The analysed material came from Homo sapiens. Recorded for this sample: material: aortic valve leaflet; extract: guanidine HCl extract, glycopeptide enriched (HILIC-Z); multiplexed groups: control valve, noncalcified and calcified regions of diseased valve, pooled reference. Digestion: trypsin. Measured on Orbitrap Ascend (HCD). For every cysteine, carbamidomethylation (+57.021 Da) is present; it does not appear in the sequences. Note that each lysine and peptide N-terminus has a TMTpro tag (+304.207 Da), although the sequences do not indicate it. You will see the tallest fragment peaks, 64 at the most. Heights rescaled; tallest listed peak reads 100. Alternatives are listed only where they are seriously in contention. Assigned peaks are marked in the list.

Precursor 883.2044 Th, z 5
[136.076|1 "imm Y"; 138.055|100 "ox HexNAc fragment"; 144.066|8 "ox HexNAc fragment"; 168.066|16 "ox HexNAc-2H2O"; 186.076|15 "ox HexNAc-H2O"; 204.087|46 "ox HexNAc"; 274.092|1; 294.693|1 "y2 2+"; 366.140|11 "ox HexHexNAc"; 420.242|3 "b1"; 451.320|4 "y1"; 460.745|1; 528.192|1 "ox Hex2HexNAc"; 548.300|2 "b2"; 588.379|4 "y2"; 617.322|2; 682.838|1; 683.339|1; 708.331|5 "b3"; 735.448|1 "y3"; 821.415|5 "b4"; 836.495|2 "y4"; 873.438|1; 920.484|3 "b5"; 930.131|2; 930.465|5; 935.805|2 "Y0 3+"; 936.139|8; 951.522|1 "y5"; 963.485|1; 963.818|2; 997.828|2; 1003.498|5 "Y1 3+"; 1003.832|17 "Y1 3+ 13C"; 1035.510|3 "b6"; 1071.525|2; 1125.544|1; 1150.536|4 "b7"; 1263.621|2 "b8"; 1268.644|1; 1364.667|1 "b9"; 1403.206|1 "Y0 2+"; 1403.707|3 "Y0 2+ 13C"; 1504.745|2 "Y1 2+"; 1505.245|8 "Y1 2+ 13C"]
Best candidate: DQCIVDDITYNVNDTFHK, glycosylated (about 1607 Da of glycan, composition uncertain), fairly high
Precursor neutral mass: 4410.986 Da